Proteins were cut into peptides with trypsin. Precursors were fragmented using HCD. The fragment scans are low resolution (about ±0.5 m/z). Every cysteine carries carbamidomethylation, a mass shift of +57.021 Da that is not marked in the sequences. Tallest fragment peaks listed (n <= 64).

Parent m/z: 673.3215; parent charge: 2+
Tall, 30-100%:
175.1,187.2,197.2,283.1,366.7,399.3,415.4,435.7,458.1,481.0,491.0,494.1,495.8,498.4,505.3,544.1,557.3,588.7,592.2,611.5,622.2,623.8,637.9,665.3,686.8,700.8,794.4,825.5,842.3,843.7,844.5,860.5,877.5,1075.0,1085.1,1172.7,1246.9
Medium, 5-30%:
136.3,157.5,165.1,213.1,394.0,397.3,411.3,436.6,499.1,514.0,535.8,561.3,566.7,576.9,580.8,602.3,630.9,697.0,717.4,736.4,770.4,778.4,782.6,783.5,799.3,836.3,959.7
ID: VGEEAAVEDRDR
Confidence in the match: probable
Formula: C53H88N18O23
Monoisotopic mass: 1344.6270 Da
Precursor mass error: +1.1 ppm
Backbone bonds with an ion: 6 of 11
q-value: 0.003
Protein match: Cell division protein FtsZ (ftsZ, Q9RWN5)
Peak identities:
175.1 y(1)
397.3 b(4)-H2O
415.4 b(4)
557.3 b(6)
561.3 y(4)
623.8 y(11)++
860.5 y(7)
1246.9 y(11)